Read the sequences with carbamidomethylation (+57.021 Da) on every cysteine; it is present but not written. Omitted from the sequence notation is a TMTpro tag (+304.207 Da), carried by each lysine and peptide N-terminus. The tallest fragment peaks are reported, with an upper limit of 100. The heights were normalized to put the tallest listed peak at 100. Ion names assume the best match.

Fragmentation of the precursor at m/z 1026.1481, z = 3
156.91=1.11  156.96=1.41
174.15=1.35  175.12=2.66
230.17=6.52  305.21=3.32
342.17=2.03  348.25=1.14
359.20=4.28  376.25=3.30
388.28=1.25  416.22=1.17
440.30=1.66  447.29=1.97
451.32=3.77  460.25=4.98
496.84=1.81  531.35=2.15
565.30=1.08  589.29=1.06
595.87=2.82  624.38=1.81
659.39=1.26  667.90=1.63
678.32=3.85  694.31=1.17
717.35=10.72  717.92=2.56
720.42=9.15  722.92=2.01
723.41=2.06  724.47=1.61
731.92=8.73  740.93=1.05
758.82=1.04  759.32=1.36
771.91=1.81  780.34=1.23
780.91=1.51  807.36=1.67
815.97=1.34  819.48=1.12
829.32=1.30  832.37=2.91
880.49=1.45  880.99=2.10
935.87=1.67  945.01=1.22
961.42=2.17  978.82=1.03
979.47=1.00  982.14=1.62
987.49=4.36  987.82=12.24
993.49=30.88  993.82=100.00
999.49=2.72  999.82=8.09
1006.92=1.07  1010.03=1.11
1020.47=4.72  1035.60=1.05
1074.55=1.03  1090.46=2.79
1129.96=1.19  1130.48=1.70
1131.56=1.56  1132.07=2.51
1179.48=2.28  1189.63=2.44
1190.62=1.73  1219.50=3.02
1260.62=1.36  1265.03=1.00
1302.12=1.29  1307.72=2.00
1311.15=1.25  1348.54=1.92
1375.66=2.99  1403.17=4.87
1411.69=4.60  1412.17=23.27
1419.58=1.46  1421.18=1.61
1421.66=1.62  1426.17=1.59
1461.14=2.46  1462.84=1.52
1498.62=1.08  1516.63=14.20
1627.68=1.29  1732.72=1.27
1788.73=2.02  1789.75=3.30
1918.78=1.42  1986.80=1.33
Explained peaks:
175.12,y1
305.21,whole tag
342.17,y3-NH3
348.25,a1
359.20,y3
376.25,b1
440.30,b3++
447.29,b2
460.25,y4
496.84,b4++
531.35,b5-H3PO4++
589.29,y5
595.87,b6-H3PO4++
624.38,b7-H3PO4++
667.90,b8-H3PO4++
717.35,y6
731.92,b9-H3PO4++
758.82,y13++
759.32,y13++ M+1
771.91,b9-H2O++
780.91,b9++
815.97,b11-H3PO4++
832.37,y7
880.49,b12-H3PO4++
880.99,b12-H3PO4++ M+1
945.01,b13-H3PO4++
961.42,y8
993.49,parent-H3PO4+++
993.82,parent-H3PO4+++ M+1
1020.47,parent-NH3+++
1090.46,y9
1131.56,b16-H3PO4++
1132.07,b16-H3PO4++ M+1
1219.50,y10
1302.12,y21-H3PO4++
1348.54,y11
1419.58,y12
1462.84,b9-H3PO4
1498.62,y13-H2O
1516.63,y13
1788.73,y16
1789.75,y16 M+1
1986.80,y18-H3PO4
Suggested sequence: AAKLS[+79.9663]EGSQPAEEEEDQETPSR, 0.99
Modified residues: phosphorylation on S5
Formula: C112[13C]14H205N30[15N]4O52P
Theoretical neutral mass: 3075.4531 Da
Bonds covered: 17 of 21
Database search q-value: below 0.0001
Protein match: Apoptotic chromatin condensation inducer in the nucleus (ACIN1, Q9UKV3)
Location: 236-257
Residues whose order the peaks leave open: S5-E6, G7-Q9, P20-S21

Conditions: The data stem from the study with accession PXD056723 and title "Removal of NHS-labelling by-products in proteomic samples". The study's record names Homo sapiens and Bos taurus. Conditions of this sample: strain: Expi293; material: cell line tryptic peptides; treatment: pooled quench conditions; extract: phosphopeptide enriched (Zr IMAC); pooled channels: Tris, hydroxylamine, methylamine quench. Enzymatic digestion was performed using trypsin. Tandem mass spectra were obtained on Orbitrap Ascend by means of HCD fragmentation.